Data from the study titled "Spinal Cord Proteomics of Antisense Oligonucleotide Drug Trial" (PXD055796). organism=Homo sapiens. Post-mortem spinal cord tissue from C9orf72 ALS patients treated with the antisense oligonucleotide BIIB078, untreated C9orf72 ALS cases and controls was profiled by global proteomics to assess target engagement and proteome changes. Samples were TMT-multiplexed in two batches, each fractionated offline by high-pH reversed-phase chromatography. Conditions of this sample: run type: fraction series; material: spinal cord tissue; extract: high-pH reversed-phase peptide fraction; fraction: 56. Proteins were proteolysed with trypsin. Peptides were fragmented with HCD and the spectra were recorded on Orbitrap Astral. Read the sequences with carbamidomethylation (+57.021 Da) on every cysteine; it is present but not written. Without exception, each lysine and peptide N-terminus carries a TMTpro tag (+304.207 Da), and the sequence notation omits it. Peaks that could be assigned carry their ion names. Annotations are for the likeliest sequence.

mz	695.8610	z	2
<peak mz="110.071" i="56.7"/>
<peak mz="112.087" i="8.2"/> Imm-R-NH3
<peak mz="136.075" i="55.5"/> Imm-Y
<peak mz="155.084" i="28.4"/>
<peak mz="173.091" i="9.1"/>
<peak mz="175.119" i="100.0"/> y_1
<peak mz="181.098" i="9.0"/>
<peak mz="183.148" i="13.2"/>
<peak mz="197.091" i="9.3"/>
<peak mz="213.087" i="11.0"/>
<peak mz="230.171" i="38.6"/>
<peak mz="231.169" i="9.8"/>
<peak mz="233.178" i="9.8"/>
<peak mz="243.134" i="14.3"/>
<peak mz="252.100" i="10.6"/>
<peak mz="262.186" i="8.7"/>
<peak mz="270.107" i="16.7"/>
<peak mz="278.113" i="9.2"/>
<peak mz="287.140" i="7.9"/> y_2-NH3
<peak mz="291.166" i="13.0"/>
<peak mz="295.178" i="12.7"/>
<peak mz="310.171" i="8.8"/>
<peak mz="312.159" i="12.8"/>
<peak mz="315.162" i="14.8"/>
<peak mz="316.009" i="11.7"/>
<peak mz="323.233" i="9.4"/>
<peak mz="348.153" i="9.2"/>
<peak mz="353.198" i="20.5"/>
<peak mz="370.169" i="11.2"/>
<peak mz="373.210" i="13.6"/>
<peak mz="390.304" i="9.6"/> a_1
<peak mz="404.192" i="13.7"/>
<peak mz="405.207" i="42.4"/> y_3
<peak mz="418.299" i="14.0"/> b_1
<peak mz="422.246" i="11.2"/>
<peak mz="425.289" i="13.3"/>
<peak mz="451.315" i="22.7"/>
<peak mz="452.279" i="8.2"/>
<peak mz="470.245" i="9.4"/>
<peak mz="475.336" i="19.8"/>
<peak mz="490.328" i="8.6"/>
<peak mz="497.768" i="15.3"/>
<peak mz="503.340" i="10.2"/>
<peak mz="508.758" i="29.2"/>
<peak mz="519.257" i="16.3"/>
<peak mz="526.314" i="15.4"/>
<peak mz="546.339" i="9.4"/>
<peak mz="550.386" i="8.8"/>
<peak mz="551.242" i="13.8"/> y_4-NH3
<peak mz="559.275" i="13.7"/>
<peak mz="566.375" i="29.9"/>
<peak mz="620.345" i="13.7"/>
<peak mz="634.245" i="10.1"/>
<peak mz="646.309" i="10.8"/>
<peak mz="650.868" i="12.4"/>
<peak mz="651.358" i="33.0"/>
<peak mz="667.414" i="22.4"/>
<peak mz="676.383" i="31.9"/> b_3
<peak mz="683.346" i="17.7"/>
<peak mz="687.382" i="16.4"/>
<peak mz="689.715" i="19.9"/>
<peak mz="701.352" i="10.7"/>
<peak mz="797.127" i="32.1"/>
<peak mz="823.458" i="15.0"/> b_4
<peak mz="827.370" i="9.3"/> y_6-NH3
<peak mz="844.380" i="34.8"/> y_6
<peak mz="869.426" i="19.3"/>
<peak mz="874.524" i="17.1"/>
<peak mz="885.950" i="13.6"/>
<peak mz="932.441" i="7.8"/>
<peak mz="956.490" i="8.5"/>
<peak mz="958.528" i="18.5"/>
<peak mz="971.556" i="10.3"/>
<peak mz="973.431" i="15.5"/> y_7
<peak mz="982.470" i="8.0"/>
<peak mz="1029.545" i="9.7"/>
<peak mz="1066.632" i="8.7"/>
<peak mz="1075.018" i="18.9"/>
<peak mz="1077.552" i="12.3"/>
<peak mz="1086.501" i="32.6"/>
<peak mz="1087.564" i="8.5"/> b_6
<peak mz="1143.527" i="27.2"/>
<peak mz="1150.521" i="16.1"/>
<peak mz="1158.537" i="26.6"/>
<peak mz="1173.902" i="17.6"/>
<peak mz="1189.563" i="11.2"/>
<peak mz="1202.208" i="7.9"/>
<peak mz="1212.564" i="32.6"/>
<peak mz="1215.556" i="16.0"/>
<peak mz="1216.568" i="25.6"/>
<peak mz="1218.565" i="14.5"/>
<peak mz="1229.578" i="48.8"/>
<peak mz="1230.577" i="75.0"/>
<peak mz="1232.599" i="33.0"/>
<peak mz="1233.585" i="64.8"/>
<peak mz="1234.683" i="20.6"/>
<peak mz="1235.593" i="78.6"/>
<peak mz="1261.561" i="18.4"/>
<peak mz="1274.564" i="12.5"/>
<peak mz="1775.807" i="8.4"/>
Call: LEEFYTER - 0.99
Mass error: -1.9 ppm
Intensity explained: 19%
Bond coverage: 7 of 7
Taxon: Homo sapiens
Measured neutral mass: 1389.707 Da
Residues the ladder does not order: none